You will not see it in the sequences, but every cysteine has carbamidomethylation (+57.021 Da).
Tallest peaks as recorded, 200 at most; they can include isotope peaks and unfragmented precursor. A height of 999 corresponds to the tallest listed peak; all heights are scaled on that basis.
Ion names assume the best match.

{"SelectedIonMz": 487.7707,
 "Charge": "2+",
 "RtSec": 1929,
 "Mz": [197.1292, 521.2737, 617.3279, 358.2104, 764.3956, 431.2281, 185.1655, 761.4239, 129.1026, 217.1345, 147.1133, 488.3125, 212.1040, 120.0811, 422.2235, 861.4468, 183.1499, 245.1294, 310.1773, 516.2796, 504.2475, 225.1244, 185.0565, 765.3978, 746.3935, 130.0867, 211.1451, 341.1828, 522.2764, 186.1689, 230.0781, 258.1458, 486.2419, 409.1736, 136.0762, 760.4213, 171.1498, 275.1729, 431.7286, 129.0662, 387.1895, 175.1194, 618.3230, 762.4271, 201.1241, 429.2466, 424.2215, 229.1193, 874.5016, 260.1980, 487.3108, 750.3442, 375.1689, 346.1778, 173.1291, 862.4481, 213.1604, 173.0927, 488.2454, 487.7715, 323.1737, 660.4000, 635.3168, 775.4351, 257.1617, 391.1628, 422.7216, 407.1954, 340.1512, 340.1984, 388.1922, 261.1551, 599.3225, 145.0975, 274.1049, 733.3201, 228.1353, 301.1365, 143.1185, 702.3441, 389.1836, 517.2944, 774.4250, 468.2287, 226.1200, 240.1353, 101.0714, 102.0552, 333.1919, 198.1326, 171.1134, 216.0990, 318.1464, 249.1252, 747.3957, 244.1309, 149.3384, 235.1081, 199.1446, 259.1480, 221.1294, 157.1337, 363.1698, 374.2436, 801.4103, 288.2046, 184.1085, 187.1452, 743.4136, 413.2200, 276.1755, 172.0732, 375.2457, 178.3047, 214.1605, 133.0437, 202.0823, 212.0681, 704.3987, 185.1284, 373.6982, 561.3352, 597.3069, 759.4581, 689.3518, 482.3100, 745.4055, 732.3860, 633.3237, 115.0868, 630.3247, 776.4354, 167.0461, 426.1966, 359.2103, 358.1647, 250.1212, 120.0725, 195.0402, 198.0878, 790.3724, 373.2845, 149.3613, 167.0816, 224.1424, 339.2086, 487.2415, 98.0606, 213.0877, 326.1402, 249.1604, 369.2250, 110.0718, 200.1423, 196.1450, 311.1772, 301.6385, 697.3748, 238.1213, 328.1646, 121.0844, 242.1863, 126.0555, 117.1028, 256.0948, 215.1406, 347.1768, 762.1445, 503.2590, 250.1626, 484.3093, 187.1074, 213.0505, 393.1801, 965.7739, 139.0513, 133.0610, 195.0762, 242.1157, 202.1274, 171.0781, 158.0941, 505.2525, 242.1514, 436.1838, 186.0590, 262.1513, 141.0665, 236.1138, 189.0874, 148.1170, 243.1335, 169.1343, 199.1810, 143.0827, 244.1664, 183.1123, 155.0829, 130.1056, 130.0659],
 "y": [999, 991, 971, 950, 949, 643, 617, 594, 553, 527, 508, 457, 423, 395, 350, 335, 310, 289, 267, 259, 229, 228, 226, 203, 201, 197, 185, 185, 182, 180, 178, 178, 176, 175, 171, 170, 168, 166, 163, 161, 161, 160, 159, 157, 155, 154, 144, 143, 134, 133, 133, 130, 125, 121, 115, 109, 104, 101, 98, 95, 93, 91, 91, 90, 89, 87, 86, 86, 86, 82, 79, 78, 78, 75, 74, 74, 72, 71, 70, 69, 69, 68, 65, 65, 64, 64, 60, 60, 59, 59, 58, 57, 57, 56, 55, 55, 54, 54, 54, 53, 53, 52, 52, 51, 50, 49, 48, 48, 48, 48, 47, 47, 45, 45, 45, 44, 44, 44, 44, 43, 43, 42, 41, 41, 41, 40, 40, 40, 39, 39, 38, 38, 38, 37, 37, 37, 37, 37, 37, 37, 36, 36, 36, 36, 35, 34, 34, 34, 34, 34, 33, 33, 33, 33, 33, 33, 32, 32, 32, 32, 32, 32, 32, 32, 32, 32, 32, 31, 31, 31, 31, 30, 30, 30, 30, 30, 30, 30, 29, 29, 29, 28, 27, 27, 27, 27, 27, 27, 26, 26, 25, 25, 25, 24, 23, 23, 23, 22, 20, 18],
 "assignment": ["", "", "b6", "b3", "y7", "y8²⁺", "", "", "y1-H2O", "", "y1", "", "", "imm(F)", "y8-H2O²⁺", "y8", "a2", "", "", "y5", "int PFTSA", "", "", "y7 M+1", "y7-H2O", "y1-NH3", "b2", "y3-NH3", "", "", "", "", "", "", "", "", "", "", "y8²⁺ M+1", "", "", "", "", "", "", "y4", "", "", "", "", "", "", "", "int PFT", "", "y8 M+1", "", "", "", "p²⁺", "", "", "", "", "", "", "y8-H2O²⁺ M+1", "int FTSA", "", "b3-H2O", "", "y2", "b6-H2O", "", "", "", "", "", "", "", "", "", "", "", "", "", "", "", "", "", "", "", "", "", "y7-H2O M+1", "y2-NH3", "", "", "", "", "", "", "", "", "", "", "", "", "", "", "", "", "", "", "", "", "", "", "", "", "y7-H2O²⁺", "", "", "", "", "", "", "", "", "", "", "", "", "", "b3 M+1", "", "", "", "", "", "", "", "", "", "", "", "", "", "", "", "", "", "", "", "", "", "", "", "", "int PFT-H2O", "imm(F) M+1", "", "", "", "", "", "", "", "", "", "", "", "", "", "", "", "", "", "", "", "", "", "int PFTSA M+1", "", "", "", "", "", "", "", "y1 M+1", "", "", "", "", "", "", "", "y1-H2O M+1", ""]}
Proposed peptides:
1) LPFTSAPNK (confidence 0.99)
Modifications: none
Monoisotopic mass: 973.5233 Da
Explained intensity: 37%
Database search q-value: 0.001
Order taken from the database: none

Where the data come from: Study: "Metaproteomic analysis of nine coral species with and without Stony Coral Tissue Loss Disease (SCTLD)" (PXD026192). Digestion protease: trypsin. Mass spectrometer: Orbitrap Fusion Lumos.